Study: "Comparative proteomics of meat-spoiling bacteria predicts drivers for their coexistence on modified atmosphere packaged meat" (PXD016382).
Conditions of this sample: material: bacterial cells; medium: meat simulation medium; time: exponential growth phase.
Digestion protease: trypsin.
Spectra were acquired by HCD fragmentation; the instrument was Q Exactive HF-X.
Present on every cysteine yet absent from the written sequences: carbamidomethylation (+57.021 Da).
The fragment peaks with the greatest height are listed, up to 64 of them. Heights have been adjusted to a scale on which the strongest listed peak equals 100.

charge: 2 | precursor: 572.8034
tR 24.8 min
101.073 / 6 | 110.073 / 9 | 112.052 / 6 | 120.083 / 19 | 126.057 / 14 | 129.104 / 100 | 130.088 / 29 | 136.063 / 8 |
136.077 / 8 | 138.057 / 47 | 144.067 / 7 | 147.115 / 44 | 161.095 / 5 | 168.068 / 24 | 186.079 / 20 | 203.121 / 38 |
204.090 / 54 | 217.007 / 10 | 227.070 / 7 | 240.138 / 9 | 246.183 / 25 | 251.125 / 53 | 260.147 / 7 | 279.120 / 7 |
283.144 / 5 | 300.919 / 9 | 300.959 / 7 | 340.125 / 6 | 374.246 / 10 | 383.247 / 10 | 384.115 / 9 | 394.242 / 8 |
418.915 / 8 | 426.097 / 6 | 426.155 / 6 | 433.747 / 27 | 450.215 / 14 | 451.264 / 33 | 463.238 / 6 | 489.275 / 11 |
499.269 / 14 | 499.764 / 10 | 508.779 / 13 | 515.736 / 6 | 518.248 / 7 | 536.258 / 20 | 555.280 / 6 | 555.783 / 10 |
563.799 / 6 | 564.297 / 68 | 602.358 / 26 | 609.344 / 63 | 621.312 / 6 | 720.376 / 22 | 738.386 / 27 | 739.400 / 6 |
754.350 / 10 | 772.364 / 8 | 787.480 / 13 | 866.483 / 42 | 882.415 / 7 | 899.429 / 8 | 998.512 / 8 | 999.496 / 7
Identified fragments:
110.07 → Imm-H
120.08 → Imm-F
129.10 → y1-H2O
130.09 → y1-NH3
147.12 → y1
246.18 → y2
251.13 → a2
279.12 → b2
383.25 → y3
433.75 → y7 2+
450.22 → b7 2+
463.24 → int(PEHV)
499.27 → y8 2+
518.25 → b4-H2O
536.26 → b4
563.80 → p-H2O 2+
564.30 → p-NH3 2+
609.34 → y5
720.38 → y6-H2O
738.39 → y6
866.48 → y7
899.43 → b7
Rank 1: FMKEPEHVK
Confidence: 99%
Competing matches: none
Modifications: none | Molecular formula: C52H81N13O14S | Mass error: +15.3 ppm | Cleavages seen: 7 of 8 | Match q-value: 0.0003 | Protein: DEAD-box ATP-dependent RNA helicase CshA (cshA, A0AAW8RAM1) | Location: 200-208 | Taxon: Carnobacterium divergens | Observed mass: 1143.592 Da | Order not shown by the fragments: P5-E6